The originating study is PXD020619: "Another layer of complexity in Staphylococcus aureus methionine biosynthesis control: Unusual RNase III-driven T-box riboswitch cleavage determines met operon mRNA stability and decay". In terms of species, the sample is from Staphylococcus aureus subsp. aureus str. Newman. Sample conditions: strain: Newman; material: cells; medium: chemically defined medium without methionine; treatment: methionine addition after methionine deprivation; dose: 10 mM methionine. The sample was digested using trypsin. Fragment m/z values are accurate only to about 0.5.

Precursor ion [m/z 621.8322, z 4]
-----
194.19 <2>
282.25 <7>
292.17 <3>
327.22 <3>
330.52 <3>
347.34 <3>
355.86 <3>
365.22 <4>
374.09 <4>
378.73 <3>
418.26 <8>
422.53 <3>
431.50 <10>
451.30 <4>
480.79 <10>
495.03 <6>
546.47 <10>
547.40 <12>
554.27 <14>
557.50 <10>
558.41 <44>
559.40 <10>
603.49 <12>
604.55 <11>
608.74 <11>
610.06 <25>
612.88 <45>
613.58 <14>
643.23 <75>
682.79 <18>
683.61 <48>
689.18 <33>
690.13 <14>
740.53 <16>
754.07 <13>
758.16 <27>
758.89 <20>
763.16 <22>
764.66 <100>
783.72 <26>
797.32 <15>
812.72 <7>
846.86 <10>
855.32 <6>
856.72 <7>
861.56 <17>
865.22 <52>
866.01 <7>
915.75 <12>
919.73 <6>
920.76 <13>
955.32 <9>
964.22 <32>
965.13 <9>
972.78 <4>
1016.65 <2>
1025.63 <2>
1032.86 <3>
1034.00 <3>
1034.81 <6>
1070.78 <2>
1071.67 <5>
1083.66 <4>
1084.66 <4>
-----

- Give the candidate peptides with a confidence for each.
  GK(+8)NIHPTYSLEEFVNSLEK(+8)PR(+10)
Reliability: near certain, 99%

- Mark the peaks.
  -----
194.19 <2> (b2)
282.25 <7> (y2)
292.17 <3> (none)
327.22 <3> (none)
330.52 <3> (none)
347.34 <3> (none)
355.86 <3> (none)
365.22 <4> (none)
374.09 <4> (none)
378.73 <3> (b7++)
418.26 <8> (y3)
422.53 <3> (none)
431.50 <10> (y7++)
451.30 <4> (none)
480.79 <10> (y8++)
495.03 <6> (none)
546.47 <10> (none)
547.40 <12> (y4)
554.27 <14> (none)
557.50 <10> (none)
558.41 <44> (b5)
559.40 <10> (b5 isotope)
603.49 <12> (none)
604.55 <11> (none)
608.74 <11> (none)
610.06 <25> (y10-H2O++)
612.88 <45> (none)
613.58 <14> (none)
643.23 <75> (y16+++)
682.79 <18> (none)
683.61 <48> (y11++)
689.18 <33> (b12++ or y17+++)
690.13 <14> (none)
740.53 <16> (none)
754.07 <13> (b13-H2O++)
758.16 <27> (none)
758.89 <20> (none)
763.16 <22> (b13++)
764.66 <100> (y19+++)
783.72 <26> (y13++)
797.32 <15> (none)
812.72 <7> (b14++)
846.86 <10> (none)
855.32 <6> (none)
856.72 <7> (none)
861.56 <17> (y7)
865.22 <52> (y14++)
866.01 <7> (none)
915.75 <12> (y15++)
919.73 <6> (b8)
920.76 <13> (none)
955.32 <9> (none)
964.22 <32> (y16++)
965.13 <9> (none)
972.78 <4> (none)
1016.65 <2> (none)
1025.63 <2> (none)
1032.86 <3> (y17++)
1034.00 <3> (b18++)
1034.81 <6> (none)
1070.78 <2> (none)
1071.67 <5> (none)
1083.66 <4> (none)
1084.66 <4> (none)
-----